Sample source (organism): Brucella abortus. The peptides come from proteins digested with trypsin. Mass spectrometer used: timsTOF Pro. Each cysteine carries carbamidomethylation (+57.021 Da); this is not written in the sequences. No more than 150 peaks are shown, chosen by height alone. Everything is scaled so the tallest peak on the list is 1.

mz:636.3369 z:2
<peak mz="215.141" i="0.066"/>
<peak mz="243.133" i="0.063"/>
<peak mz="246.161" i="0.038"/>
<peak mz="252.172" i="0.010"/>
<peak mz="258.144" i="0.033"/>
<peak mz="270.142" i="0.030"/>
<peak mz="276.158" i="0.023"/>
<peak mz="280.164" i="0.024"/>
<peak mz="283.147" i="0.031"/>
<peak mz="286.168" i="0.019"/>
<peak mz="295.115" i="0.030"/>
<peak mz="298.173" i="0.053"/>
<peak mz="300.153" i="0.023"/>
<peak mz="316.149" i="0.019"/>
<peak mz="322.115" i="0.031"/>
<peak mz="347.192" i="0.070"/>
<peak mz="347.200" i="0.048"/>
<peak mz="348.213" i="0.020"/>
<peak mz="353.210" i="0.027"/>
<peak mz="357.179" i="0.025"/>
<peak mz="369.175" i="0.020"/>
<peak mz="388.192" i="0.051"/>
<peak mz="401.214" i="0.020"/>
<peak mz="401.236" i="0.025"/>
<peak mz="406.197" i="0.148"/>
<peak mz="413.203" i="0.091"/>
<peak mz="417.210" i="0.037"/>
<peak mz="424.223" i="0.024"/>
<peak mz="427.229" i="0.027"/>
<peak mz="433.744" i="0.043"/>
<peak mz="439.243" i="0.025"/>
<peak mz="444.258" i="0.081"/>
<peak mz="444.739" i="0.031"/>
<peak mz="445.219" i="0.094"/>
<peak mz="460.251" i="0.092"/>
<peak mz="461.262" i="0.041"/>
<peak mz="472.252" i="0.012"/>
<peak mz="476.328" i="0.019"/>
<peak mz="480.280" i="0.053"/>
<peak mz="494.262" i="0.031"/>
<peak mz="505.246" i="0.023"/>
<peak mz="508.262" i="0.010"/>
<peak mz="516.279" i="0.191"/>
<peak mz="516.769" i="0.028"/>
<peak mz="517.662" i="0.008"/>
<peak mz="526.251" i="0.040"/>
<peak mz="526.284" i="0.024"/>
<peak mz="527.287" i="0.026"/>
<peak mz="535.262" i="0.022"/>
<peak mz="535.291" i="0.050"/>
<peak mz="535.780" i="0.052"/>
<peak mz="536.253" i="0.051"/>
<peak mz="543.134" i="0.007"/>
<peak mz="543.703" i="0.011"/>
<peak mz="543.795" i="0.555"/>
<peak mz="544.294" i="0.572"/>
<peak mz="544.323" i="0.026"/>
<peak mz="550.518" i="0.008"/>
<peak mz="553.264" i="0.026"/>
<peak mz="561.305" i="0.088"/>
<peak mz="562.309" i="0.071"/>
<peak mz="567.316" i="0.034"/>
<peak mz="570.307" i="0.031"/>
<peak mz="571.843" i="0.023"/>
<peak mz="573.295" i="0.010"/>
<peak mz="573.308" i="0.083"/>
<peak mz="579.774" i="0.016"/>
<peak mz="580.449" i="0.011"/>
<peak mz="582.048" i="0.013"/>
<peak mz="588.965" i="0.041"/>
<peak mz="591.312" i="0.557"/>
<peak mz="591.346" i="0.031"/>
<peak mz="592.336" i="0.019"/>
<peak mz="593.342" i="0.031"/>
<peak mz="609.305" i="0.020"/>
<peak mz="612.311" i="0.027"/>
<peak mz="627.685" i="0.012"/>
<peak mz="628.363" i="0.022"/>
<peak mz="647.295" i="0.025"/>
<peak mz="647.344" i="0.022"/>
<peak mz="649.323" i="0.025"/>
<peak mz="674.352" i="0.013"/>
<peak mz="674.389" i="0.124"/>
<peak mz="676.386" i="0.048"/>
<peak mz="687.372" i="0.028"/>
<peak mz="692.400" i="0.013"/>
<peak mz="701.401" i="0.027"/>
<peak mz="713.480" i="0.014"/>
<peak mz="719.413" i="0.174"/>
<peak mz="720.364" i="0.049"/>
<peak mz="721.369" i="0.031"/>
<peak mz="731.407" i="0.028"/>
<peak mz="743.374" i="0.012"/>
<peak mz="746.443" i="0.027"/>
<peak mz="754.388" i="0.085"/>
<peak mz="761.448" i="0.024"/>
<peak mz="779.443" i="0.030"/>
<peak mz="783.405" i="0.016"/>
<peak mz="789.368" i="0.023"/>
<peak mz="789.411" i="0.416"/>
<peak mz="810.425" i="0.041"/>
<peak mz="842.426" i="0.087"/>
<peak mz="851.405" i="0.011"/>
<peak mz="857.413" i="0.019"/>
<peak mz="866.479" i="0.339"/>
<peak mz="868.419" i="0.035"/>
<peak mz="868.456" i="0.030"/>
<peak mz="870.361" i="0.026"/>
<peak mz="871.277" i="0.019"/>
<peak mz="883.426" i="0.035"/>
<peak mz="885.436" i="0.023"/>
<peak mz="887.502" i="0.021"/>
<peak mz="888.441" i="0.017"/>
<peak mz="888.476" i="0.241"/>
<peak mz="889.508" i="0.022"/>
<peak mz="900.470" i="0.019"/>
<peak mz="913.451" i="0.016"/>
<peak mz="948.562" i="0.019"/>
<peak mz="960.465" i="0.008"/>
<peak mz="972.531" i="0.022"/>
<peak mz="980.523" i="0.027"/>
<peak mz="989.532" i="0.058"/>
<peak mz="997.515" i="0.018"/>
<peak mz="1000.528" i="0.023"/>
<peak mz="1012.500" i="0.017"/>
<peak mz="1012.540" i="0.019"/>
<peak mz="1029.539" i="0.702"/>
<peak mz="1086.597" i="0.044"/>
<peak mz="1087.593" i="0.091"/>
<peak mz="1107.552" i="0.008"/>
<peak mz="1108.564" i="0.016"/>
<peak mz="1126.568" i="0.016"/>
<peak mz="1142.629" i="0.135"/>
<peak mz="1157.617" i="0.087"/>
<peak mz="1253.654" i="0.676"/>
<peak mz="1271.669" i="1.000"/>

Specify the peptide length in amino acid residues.
A total of 10 residues.

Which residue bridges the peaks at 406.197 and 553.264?
The gap comes to 147.067. The residue that fits is phenylalanine (F), residue mass 147.068.

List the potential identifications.
- EIYFKPFAEK (firm, 99%)

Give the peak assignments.
mz,ion
1271.669,precursor+
1029.539,y8+
591.312,y5+
866.479,y7+
719.413,y6+
406.197,b3+
1142.629,y9+
573.308,y5-H2O+
444.258,internal-KPFA
347.192,y3+
215.141,a2+
243.133,b2+
388.192,b3-H2O+
433.744,y7++
258.144,y2-H2O+
494.262,y4+
701.401,y6-H2O+
553.264,b4+
424.223,internal-IYF
276.158,y2+
535.262,b4-H2O+
1012.500,y8-NH3+
1107.552,b9-H2O+
Probably co-isolated: IAPTVDLTVDAR [z=2] - y4+ 460.251, y7+ 789.411, y8+ 888.476, y9+ 989.532, y11+ 1157.617